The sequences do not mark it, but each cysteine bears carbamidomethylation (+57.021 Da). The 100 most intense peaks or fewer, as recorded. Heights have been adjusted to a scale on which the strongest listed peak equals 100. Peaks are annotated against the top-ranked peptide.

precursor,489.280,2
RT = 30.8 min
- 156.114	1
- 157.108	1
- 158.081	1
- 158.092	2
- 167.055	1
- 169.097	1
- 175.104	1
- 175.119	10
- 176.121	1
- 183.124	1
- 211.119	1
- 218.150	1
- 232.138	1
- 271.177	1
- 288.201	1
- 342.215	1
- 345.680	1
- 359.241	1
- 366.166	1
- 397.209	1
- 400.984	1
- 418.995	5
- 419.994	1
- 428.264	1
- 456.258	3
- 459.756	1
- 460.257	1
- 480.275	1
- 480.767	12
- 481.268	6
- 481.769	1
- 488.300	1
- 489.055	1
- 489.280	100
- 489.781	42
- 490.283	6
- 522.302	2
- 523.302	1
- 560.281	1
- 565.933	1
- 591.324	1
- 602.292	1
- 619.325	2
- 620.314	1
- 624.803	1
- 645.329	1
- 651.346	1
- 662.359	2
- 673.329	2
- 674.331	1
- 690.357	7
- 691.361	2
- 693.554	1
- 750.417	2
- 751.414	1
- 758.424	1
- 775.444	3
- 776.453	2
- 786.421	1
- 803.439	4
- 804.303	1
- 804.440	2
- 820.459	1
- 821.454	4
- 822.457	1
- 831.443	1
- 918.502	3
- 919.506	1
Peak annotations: 489.280 = prec++; 489.781 = prec++ isotope; 480.767 = prec-NH3++; 175.119 = y(1); 690.357 = b(6); 481.268 = prec-NH3++ isotope; 490.283 = prec++ 2nd isotope; 821.454 = y(7); 803.439 = b(7); 775.444 = a(7); 456.258 = b(4); 750.417 = y(6); 522.302 = y(4); 619.325 = b(5); 691.361 = b(6) isotope; 662.359 = a(6); 804.440 = b(7) isotope; 158.092 = y(1)-NH3; 776.453 = a(7) isotope; 673.329 = b(6)-NH3; 822.457 = y(7) isotope; 271.177 = y(2)-NH3; 481.769 = prec-NH3++ 2nd isotope; 480.275 = prec-H2O++; 651.346 = y(5); 157.108 = y(1)-H2O; 523.302 = y(4) isotope; 602.292 = b(5)-NH3; 176.121 = y(1) isotope; 786.421 = b(7)-NH3; 428.264 = a(4); 211.119 = b(2)-NH3; 591.324 = a(5); 674.331 = b(6)-NH3 isotope; 288.201 = y(2); 359.241 = y(3); 751.414 = y(6) isotope; 345.680 = b(6)++; 342.215 = y(3)-NH3
Interpretation: RAVEYAIR [confident, 99%]
Mods: none
Formula: C43H72N14O12
Calculated monoisotopic mass: 976.5454 Da
Protein: Aspartyl/glutamyl-tRNA(Asn/Gln) amidotransferase subunit B (gatB, O66766)
Order not shown by the fragments: none

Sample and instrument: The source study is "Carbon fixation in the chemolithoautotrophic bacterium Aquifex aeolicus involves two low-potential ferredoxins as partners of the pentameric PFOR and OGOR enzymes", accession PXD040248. Sample source (organism): Aquifex aeolicus. Conditions of this sample: strain: VF5; material: cells; medium: SME mineral medium with H2/CO2 and thiosulfate; time: late exponential phase; extract: soluble fraction. Digest: trypsin. Instrument: Q Exactive; fragmentation: HCD.